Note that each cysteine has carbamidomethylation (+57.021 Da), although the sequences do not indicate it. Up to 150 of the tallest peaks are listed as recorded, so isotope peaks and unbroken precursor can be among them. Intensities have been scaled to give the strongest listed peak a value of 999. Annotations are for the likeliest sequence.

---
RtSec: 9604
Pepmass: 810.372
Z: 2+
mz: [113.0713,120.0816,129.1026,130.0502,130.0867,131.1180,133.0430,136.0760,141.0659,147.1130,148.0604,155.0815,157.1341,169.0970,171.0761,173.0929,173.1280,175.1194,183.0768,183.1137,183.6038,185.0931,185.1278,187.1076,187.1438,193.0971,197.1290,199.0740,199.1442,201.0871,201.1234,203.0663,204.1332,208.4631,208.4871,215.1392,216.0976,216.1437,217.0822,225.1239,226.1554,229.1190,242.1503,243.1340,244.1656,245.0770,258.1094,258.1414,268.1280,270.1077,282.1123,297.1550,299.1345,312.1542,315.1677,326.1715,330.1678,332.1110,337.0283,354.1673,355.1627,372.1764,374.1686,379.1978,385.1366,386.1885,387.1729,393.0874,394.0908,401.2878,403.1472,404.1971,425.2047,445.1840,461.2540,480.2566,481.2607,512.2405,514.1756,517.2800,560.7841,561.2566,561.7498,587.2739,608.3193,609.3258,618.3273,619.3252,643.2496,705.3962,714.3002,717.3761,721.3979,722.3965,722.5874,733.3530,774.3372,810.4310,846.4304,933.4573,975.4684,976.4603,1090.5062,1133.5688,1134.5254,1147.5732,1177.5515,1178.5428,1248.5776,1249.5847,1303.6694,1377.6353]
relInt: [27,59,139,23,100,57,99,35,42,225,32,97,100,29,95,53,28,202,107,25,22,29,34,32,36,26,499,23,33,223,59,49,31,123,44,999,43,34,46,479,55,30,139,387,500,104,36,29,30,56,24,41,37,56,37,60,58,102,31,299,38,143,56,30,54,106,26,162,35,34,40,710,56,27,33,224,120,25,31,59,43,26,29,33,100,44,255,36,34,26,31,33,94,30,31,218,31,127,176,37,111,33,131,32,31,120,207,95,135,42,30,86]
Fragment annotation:
215.1392 → a2
404.1971 → y3
244.1656 → y2
225.1239 → b2-H2O
243.1340 → b2
354.1673 → b3-H2O
618.3273 → y5
147.1130 → y1
201.0871 → internal-EA
733.3530 → y6
1177.5515 → y10
846.4304 → y7
372.1764 → b3
129.1026 → y1-H2O
1248.5776 → y11
1090.5062 → y9
183.0768 → internal-EA-H2O
386.1885 → y3-H2O
245.0770 → internal-DE
332.1110 → internal-SDE
130.0867 → y1-NH3
133.0430 → imm C(cam)
1377.6353 → y12
517.2800 → y4
201.1234 → internal-LD-CO
330.1678 → internal-LDT
312.1542 → internal-LDT-H2O
425.2047 → b4-H2O
226.1554 → y2-H2O
173.0929 → internal-EA-CO
203.0663 → internal-SD
217.0822 → internal-DT
1249.5847 → y11 M+1
403.1472 → internal-EASD
619.3252 → y5 M+1
216.1437 → a2 M+1
229.1190 → internal-LD
387.1729 → y3-NH3
512.2405 → b5-H2O
Proposed peptides: {"ELEASDELDTICPK": 0.99}
Explained intensity: 60%
Cleavages seen: 11 of 13
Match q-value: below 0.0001
Organism: Felis catus
Observed mass: 1618.729 Da
Residues whose order the peaks leave open: E1-L2, D6-E7

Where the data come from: Material from Felis catus was analysed. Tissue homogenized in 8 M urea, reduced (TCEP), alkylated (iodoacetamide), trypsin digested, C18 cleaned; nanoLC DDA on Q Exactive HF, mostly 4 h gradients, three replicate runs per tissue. Sample details: material: brain tissue; health: healthy. Digestion: trypsin. Data were collected with HCD fragmentation on Q Exactive HF.